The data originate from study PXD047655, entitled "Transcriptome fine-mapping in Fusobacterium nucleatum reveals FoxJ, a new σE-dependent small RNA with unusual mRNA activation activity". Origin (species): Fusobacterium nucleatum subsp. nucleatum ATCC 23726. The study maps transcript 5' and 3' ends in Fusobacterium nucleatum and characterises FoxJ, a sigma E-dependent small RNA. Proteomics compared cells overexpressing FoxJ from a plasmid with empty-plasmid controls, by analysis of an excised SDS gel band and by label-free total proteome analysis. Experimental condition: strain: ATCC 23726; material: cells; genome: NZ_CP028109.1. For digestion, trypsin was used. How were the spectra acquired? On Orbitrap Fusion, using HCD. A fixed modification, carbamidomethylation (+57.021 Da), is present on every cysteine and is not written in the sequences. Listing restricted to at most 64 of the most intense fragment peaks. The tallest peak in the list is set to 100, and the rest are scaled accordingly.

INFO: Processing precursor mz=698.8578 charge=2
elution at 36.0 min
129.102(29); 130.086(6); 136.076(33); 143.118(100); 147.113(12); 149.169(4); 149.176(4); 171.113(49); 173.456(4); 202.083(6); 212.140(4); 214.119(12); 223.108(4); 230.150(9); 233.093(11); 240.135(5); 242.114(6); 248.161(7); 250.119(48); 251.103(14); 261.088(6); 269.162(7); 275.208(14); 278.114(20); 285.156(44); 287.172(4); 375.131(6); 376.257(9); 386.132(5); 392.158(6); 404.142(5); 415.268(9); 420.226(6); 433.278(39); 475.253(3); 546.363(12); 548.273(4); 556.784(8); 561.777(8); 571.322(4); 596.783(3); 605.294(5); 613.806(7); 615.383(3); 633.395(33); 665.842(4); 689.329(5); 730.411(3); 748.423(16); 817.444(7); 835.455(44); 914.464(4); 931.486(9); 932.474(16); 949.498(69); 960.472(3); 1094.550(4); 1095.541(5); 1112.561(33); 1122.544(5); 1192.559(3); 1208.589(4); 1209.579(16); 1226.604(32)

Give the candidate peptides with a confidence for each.
1) AVNYNSDSIGTKK: 99%

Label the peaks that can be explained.
147.11 [y1] | 275.21 [y2] | 376.26 [y3] | 433.28 [y4] | 546.36 [y5] | 633.40 [y6] | 748.42 [y7] | 835.46 [y8] | 949.50 [y9] | 475.25 [y9(2+)] | 1112.56 [y10] | 556.78 [y10(2+)] | 1226.60 [y11] | 613.81 [y11(2+)] | 171.11 [b2] | 285.16 [b3] | 129.10 [y1-H2O] | 130.09 [y1-NH3] | 415.27 [y4-H2O] | 615.38 [y6-H2O] | 730.41 [y7-H2O] | 817.44 [y8-H2O] | 931.49 [y9-H2O] | 932.47 [y9-NH3] | 1094.55 [y10-H2O] | 1095.54 [y10-NH3] | 548.27 [y10-NH3(2+)] | 1208.59 [y11-H2O] | 1209.58 [y11-NH3] | 605.29 [y11-NH3(2+)] | 143.12 [a2] | 202.08 [internal NS] | 212.14 [internal TK-H2O] | 214.12 [internal VN] | 230.15 [internal TK] | 250.12 [internal NY-CO] | 269.16 [internal GTK-H2O] | 278.11 [internal NY] | 287.17 [internal GTK] | 392.16 [internal NYN] | 404.14 [internal NSDS] | 136.08 [imm Y]

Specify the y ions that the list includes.
y1, y2, y3, y4, y5, y6, y7, y8, y9, y10 and y11.

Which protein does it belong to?
von Willebrand factor type A domain protein (HMPREF0397_0202, D5RAG7), residues 196 to 208.

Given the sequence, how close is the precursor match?
Referenced to the computed m/z of 698.8570, the error is +1.2 ppm.